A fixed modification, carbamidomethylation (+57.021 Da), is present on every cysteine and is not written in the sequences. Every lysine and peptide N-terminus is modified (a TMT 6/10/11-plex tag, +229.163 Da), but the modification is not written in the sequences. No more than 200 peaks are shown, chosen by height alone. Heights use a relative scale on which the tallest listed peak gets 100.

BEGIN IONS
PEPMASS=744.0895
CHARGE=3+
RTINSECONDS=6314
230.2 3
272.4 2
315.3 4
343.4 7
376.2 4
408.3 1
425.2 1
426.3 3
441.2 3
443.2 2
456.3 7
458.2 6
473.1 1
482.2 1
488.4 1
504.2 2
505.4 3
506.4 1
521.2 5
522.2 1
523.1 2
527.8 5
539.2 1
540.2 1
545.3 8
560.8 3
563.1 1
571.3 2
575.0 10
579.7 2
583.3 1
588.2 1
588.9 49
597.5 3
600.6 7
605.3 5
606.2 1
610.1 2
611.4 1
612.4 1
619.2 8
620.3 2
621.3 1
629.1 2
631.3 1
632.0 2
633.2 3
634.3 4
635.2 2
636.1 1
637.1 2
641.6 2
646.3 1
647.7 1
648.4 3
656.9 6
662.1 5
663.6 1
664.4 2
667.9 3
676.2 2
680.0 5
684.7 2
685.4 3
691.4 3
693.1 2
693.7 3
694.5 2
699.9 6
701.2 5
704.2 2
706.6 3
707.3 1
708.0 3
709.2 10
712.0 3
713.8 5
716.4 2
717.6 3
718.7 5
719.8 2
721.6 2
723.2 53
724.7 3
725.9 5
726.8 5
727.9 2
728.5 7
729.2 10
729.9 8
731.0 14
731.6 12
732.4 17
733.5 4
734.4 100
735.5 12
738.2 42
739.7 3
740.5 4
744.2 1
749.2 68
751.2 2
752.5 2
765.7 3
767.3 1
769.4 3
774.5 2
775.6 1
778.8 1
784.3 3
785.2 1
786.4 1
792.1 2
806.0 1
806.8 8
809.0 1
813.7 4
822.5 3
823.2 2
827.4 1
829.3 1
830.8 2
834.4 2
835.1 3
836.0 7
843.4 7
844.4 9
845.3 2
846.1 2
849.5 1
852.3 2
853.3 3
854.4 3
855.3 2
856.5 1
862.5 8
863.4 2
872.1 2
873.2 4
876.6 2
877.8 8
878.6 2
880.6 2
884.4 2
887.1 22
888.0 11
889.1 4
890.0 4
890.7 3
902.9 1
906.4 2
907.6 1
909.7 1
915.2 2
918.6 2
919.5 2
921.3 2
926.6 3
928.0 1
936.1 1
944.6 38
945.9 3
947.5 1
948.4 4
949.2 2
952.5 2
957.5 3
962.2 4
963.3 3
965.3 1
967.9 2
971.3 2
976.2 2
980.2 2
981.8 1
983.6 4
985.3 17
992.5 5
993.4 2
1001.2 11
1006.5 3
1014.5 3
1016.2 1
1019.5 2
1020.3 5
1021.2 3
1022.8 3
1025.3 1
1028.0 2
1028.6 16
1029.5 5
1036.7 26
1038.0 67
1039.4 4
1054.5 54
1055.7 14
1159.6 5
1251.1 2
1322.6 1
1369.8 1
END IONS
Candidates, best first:
1) ILYDQTGRPILWSPVSR - high
Formula: C100[13C]4H165N26[15N]O27 | Calculated monoisotopic mass: 2229.2473 Da | Share of listed intensity explained: 44% | Cleavages seen: 13 of 16 | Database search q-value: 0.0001 | From protein: Teneurin-1 (Tenm1, Q9WTS4) | Organism: Mus musculus | Observed mass: 2229.247 Da | Order taken from the database: T6-R8, P14-V15
Explained peaks:
458.2: y4
545.3: y5 +S
731.6: y6 +W
844.4: y7 +L
957.5: y8 +I
1054.5: y9 +P
749.2: y13^2+
806.8: y14^2+ +D
944.6: y16^2+ +LY
456.3: b2 +IL
619.2: b3 +Y
734.4: b4 +D
862.5: b5 +Q
588.9: b8^2+ +TGR
887.1: b13^2+
985.3: b15^2+ +PV
1028.6: b16^2+ +S
877.8: b13-H2O^2+
738.2: p-H2O^3+
620.3: b3 13C
735.5: b4 13C
863.4: b5 13C
1055.7: y9 13C

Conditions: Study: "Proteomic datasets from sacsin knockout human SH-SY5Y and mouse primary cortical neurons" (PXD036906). The biological material was derived from Mus musculus. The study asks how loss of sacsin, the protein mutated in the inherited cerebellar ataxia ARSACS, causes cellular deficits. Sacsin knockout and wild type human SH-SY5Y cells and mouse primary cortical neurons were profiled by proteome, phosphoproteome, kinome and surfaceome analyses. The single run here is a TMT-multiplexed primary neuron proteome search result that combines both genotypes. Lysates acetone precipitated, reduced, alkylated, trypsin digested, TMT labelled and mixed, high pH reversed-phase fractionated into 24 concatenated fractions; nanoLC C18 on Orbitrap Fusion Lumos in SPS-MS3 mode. The protease here was trypsin. Note that fragmentation was by CID. MS2 resolution: low (0.5 m/z tolerance).